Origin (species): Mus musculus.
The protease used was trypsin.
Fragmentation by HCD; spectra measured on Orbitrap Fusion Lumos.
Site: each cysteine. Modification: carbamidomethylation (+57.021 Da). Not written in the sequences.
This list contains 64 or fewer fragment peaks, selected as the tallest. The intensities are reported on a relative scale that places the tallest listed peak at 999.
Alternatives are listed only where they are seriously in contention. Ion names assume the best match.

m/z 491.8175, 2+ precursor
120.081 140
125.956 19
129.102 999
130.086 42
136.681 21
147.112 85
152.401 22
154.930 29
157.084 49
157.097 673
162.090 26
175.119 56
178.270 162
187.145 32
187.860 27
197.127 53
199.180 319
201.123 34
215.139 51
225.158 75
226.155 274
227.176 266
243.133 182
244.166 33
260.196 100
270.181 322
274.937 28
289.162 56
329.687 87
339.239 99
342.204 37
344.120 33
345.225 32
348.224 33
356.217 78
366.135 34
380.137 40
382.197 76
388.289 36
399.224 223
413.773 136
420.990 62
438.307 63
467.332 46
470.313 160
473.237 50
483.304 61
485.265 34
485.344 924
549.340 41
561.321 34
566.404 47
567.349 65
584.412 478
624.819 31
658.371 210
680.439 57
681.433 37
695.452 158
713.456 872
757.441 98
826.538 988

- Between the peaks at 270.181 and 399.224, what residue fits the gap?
  It works out to 129.043, which fits glutamate (E) (residue mass 129.043).

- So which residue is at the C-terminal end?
  Lysine, written K.

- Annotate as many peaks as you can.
  y1 +K 147.112, y2 +L 260.196, y3 +K 388.289, y4 +P 485.344, y5 +V 584.412, y6 +E 713.456, y7 +L 826.538, y7++ 413.773, b1 +[Carbamyl]-I 157.097, b2 +L 270.181, b3 +E 399.224, y1-NH3 130.086, y4-H2O 467.332, y6-H2O++ 348.224, a1 129.102, p-NH3++ 483.304, int(VP) 197.127, int(LE-CO) 215.139, int(PK) 226.155, int(LE) 243.133, int(PKL) 339.239, int(LEV) 342.204, int(VPKL) 438.307

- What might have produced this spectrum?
  - [Carbamyl]-ILEVPKLK	high